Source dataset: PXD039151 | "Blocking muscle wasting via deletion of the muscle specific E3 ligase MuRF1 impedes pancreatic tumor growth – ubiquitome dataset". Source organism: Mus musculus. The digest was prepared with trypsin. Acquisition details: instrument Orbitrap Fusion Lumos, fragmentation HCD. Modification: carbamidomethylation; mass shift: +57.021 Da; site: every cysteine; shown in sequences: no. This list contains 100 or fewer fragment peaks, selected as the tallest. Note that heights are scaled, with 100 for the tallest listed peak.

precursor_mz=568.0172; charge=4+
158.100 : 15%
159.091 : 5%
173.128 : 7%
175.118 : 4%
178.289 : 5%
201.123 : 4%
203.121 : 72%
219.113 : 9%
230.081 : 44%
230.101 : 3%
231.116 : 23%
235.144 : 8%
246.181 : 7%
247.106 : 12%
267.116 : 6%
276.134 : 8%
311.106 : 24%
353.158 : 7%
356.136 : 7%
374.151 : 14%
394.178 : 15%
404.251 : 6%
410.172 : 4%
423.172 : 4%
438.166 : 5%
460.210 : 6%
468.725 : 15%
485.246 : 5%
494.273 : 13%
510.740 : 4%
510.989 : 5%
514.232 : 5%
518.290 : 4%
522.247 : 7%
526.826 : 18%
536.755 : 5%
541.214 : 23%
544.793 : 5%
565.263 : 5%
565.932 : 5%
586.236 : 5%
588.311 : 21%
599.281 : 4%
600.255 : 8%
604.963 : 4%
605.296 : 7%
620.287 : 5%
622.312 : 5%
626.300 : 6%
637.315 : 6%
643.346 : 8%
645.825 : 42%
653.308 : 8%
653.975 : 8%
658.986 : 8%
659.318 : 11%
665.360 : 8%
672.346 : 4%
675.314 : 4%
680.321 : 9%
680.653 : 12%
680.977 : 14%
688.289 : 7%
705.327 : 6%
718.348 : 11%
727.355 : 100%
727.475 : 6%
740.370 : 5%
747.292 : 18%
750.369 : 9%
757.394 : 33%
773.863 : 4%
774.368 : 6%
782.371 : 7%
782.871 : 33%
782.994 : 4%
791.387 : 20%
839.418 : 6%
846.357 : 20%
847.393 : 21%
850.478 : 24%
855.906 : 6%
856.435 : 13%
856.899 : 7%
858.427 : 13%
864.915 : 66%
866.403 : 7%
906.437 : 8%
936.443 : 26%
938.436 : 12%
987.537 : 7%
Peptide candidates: {"MVYM(ox)FQYDSTHGKFNGTVK": "95%"}
Calculated monoisotopic mass: 2268.0344 Da
Mass error: +2.3 ppm
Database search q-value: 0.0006
Peaks accounted for:
246.18 y2
404.25 y4
518.29 y5
665.36 y6
850.48 y8
987.54 y9
494.27 y9(2+)
544.79 y10(2+)
588.31 y11(2+)
645.83 y12(2+)
727.36 y13(2+)
485.25 y13(3+)
791.39 y14(2+)
864.92 y15(2+)
938.44 y16(2+)
680.32 y17(3+)
231.12 b2
394.18 b3
541.21 b4
688.29 b5
637.32 y12-NH3(2+)
718.35 y13-H2O(2+)
782.37 y14-H2O(2+)
782.87 y14-NH3(2+)
855.91 y15-H2O(2+)
906.44 y16-CH4SO(2+)
203.12 a2
173.13 internal TV-CO
201.12 internal TV
276.13 internal FQ
311.11 internal YM(ox)
410.17 internal VYM(ox)
423.17 internal M(ox)FQ
586.24 internal YM(ox)FQ
680.65 y17(3+) isotope